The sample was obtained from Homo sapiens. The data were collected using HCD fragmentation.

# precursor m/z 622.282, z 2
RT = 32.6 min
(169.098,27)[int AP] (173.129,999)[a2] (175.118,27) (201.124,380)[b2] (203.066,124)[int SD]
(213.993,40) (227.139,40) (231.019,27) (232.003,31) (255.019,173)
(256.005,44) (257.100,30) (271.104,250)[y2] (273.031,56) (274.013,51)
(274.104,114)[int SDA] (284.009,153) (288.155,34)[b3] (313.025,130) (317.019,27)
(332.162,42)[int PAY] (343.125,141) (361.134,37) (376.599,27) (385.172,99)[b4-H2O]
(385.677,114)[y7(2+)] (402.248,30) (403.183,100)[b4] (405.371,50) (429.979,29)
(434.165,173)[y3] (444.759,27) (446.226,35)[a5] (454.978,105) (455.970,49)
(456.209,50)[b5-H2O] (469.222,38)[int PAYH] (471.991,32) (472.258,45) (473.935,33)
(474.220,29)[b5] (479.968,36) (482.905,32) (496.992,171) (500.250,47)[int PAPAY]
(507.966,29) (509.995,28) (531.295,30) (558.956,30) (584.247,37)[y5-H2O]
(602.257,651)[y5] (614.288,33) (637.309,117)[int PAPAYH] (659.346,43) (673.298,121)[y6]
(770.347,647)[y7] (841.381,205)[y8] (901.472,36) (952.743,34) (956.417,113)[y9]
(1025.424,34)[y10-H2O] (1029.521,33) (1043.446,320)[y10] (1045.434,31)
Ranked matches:
1. SISDAPAPAYHD (confident)
Modified residues: none | Formula: C54H78N14O20 | Theoretical neutral mass: 1242.5517 Da | Intensity explained: 71% | Protein: Receptor expression-enhancing protein 4 (REEP4, Q9H6H4) | Residues: 158-169 | Species: Homo sapiens